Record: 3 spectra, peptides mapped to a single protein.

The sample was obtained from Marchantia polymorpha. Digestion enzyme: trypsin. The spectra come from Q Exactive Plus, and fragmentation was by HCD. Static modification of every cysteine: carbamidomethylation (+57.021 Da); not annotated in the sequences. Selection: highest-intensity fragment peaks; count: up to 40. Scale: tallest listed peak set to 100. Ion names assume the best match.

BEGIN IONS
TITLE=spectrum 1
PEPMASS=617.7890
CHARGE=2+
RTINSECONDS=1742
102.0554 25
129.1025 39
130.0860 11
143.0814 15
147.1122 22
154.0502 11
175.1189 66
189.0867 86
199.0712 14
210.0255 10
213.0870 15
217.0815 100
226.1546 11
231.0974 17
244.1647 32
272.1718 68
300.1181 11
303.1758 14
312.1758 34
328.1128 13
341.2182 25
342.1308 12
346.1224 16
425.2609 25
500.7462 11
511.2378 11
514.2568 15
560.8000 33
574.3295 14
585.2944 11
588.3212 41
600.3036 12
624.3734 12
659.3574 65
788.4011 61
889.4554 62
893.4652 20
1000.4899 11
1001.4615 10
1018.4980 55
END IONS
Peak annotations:
102.0554	immonium E
175.1189	y1
189.0867	a2
199.0712	b2-H2O
213.0870	internal-ET-H2O
217.0815	b2
231.0974	internal-ET
312.1758	y2
328.1128	b3-H2O
346.1224	b3
425.2609	y3
500.7462	y8-H2O^2
588.3212	y4
659.3574	y5
788.4011	y6
889.4554	y7
1000.4899	y8-H2O
1001.4615	y8-NH3
1018.4980	y8
Proposed peptides:
1) SEETEAYIHR	99%

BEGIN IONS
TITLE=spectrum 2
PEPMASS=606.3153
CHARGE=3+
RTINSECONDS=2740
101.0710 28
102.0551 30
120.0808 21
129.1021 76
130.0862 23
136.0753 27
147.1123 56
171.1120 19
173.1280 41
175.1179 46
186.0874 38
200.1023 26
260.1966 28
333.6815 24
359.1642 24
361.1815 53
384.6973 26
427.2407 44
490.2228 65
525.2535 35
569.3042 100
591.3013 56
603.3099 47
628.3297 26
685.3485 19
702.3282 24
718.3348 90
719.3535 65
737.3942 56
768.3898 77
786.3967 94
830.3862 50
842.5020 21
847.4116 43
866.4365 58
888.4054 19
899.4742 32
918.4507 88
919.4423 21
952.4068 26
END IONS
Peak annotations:
101.0710	immonium Q
102.0551	immonium E
129.1021	y1-H2O
130.0862	y1-NH3
147.1123	y1
200.1023	internal-AQ
260.1966	y2
384.6973	b8-H2O^2
591.3013	y5
628.3297	b6
685.3485	b7
702.3282	y6-NH3
719.3535	y6
768.3898	b8-H2O
786.3967	b8
830.3862	y7-NH3
847.4116	y7
899.4742	b9
918.4507	y8
Proposed peptides:
1) KVEEAAGTIAQQSDEIK	99%
Further peaks fit a co-eluting peptide: SDRPLPAESM[Oxidation]DLEGER/3 at m/z 606.62, with y1 175.1179, b3 359.1642, y3 361.1815, y4 490.2228, b5 569.3042, y5 603.3099, y6 718.3348, b7 737.3942, b8 866.4365, y8 952.4068

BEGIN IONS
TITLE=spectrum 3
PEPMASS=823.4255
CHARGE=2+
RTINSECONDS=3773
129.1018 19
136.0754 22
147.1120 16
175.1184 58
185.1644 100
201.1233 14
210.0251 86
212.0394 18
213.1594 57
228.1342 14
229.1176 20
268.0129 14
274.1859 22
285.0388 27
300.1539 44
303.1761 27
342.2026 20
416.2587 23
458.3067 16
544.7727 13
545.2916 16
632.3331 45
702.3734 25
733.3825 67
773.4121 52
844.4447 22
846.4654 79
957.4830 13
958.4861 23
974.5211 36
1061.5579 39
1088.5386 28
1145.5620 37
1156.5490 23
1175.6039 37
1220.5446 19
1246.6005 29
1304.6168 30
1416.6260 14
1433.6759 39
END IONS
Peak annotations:
175.1184	y1
185.1644	a2
201.1233	internal-VE-CO
213.1594	b2
229.1176	internal-VE
303.1761	y2
342.2026	b3
416.2587	y3
632.3331	y5
733.3825	y6
846.4654	y7
974.5211	y8
1061.5579	y9
1175.6039	y10
1433.6759	y12
Proposed peptides:
1) LVEENSQLTSELQR	99%

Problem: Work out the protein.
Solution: Uncharacterized protein (AXG93_1862s1210, A0A176W837).